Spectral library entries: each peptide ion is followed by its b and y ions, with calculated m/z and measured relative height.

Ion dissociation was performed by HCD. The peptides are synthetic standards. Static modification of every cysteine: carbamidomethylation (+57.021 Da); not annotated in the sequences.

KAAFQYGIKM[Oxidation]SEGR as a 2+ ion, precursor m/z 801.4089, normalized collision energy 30
175.119 33 y1
232.140 83 y2
271.176 33 b3
418.245 50 b4
448.215 33 y4
546.303 33 b5
595.250 33 y5
666.324 33 y11^2+
701.843 67 y12^2+
709.367 33 b6
723.345 50 y6
737.361 67 y13^2+
836.429 17 y7
879.472 33 b8
893.451 100 y8
1056.514 83 y9
1184.573 33 y10

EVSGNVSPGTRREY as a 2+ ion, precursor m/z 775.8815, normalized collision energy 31
229.118 15 b2
439.728 10 y7^2+
467.225 13 y3
483.244 13 y8^2+
487.215 15 b5
532.778 13 y9^2+
586.283 13 b6
589.799 5 y10^2+
618.310 15 y11^2+
620.823 28 b12^2+
623.326 3 y4
661.826 31 y12^2+
673.315 10 b7
685.345 69 b13^2+
711.360 100 y13^2+
878.448 10 y7
965.480 13 y8
1084.538 8 b11
1322.645 3 y12

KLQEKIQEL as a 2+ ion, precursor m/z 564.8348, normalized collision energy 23
132.102 4 y1
242.186 16 b2
261.145 13 y2
370.245 11 b3
389.203 12 y3
434.766 10 b7^2+
499.287 100 b4
502.287 6 y4
627.382 13 b5
630.382 9 y5
740.466 26 b6
759.425 17 y6
868.525 33 b7
887.483 44 y7
1000.567 52 y8

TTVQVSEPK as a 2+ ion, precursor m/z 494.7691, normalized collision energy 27
147.113 16 y1
203.103 61 b2
244.166 69 y2
302.171 5 b3
344.187 6 y6^2+
373.208 7 y3
393.721 35 y7^2+
430.230 13 b4
460.240 38 y4
529.298 6 b5
559.309 61 y5
616.330 2 b6
687.367 80 y6
745.373 3 b7
786.436 100 y7
887.483 10 y8

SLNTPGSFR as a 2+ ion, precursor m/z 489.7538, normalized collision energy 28
175.119 2 y1
201.123 24 b2
282.150 8 y5^2+
315.166 10 b3
322.187 1 y2
332.674 2 y6^2+
409.219 1 y3
416.214 10 b4
466.241 6 y4
563.294 100 y5
664.341 23 y6
778.384 63 y7

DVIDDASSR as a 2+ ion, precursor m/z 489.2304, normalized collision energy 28
175.119 2 y1
215.103 59 b2
262.151 2 y2
328.187 5 b3
349.183 9 y3
382.183 14 y7^2+
420.220 26 y4
535.247 40 y5
650.274 100 y6
763.358 89 y7

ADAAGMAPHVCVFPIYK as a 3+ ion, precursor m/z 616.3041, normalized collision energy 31
147.113 22 y1
187.071 73 b2
258.108 69 b3
310.176 42 y2
329.146 4 b4
386.167 3 b5
520.313 27 y4
581.807 20 y9^2+
630.334 87 y10^2+
665.852 27 y11^2+
667.381 9 y5
731.373 10 y12^2+
759.883 100 y13^2+
766.450 4 y6
795.402 52 y14^2+
830.921 27 y15^2+
926.480 18 y7
1025.549 18 y8
1162.608 11 y9
1259.661 24 y10

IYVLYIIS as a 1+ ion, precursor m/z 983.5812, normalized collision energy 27
219.134 7 y2
277.155 64 b2
376.223 85 b3
489.307 69 b4
495.281 5 y4
652.370 100 b5
765.455 49 b6
878.539 7 b7

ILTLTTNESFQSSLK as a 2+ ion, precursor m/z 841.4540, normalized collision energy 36
147.113 24 y1
227.175 100 b2
260.197 14 y2
328.223 60 b3
347.229 21 y3
434.261 53 y4
562.320 29 y5
709.388 32 y6
784.912 2 y14^2+
796.420 50 y7
925.463 29 y8
1039.505 40 y9
1140.553 47 y10
1241.601 57 y11
1354.685 13 y12
1455.733 17 y13